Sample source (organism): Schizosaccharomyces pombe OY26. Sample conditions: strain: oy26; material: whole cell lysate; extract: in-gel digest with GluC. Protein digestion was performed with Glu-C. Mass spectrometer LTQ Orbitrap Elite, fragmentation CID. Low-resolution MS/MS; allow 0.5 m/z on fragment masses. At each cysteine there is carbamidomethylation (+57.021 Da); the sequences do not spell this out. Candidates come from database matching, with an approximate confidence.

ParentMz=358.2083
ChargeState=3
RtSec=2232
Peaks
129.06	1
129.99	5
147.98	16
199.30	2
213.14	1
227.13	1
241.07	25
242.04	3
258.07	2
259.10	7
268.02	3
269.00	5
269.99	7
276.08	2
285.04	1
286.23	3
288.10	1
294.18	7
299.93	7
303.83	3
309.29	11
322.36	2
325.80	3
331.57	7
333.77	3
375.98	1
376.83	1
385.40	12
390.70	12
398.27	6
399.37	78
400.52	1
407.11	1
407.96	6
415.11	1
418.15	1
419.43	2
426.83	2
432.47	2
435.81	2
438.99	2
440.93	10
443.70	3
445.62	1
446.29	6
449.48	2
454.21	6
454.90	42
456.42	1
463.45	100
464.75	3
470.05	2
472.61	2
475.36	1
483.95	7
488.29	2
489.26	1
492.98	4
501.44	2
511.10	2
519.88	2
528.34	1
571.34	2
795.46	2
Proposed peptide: ANRTKLIQE
Certainty: confident
Modifications: none | Formula: C45H81N15O15 | Precursor error: -0.5 ppm | Backbone bonds with an ion: 3 of 8 | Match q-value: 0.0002 | Residues whose order the peaks leave open: A1-K5
Peak annotations:
y1 +E 147.98
b5 2+ 286.23
b7 2+ +LI 399.37
b8 2+ +Q 463.45
b8 3+ 309.29
y1-H2O 129.99
y2-NH3 259.10
b7-NH3 2+ or b7-H2O 2+ 390.70